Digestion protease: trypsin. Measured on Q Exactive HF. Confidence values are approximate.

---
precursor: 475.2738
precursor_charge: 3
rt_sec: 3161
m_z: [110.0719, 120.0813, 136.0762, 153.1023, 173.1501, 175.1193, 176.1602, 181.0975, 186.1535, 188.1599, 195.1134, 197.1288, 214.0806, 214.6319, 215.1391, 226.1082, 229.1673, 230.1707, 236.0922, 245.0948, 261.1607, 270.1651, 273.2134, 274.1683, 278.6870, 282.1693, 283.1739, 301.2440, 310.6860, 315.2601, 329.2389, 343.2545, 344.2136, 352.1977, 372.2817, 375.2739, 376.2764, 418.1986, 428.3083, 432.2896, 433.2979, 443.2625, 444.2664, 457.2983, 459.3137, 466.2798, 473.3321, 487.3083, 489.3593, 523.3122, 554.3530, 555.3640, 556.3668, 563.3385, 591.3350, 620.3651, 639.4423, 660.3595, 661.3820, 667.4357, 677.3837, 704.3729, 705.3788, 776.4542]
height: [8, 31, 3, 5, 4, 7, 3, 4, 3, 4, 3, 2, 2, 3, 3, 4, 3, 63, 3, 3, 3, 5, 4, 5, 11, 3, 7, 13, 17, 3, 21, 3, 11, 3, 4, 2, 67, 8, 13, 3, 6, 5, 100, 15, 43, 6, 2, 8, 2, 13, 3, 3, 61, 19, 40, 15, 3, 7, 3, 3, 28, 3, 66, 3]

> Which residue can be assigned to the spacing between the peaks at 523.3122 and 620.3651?
Delta = 97.0529; match: proline (P) (residue mass 97.0528).

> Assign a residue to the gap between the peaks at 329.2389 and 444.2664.
Delta = 115.0275; match: aspartate (D) (residue mass 115.0269).

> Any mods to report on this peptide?
Yes, a TMT 6/10/11-plex tag on the N-terminus, oxidation on M7 and a TMT 6/10/11-plex tag on K8.

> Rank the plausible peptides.
1. [+229.1629]-VDFNVPM[+15.9949]K[+229.1629] (confidence 0.99)

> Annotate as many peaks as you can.
120.0813 = immonium F, 197.1288 = internal-VP, 230.1707 = whole tag, 245.0948 = internal-PM[+15.9949], 278.6870 = y3-CH4SO++, 301.2440 = a1+, 310.6860 = y3++, 329.2389 = b1+, 376.2764 = y1+, 444.2664 = b2+, 459.3137 = y2-CH4SO+, 523.3122 = y2+, 556.3668 = y3-CH4SO+, 563.3385 = a3+, 591.3350 = b3+, 620.3651 = y3+, 677.3837 = a4+, 705.3788 = b4+

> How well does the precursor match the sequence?
The calculated m/z equals 475.2722; accordingly, the error equals +3.4 ppm.